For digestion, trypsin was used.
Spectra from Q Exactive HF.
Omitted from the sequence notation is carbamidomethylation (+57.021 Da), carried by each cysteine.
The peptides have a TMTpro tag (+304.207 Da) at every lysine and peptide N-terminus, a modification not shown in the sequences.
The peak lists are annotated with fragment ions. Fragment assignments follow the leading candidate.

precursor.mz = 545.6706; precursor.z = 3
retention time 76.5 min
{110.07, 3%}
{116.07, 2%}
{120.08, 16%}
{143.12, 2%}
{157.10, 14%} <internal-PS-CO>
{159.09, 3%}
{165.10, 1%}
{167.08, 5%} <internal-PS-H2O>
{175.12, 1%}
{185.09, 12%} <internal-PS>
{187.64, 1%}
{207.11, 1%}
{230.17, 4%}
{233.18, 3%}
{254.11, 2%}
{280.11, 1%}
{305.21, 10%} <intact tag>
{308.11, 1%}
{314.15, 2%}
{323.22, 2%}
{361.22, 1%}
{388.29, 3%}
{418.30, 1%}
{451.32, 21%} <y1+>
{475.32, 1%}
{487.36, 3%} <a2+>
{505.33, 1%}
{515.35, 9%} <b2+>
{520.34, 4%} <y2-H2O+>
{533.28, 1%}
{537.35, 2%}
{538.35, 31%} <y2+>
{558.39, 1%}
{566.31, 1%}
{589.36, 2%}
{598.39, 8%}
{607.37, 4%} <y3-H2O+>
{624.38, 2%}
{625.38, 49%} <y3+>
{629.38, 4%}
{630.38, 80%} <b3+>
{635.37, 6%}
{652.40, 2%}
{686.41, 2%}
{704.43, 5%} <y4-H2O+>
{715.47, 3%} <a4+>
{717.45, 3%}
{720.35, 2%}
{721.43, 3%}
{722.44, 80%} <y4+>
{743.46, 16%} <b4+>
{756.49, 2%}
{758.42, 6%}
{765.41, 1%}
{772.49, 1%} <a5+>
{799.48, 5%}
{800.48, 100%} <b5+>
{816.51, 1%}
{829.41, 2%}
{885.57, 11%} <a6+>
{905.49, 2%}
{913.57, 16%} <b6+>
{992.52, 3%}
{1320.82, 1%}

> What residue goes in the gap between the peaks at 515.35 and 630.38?
The difference is 115.03, which corresponds to aspartate (D), residue mass 115.03.

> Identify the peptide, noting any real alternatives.
PLDIGLPSSK
ID confidence: confident
Runners-up: none

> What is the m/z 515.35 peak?
The ion b2+ gives the peak at m/z 515.35; it corresponds to the first 2 residues (PL), charge 1+.

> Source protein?
Glutamate receptor ionotropic, NMDA 2B (Grin2b, Q00960), residues 1022 to 1031.

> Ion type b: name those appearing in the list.
b2, b3, b4, b5 and b6.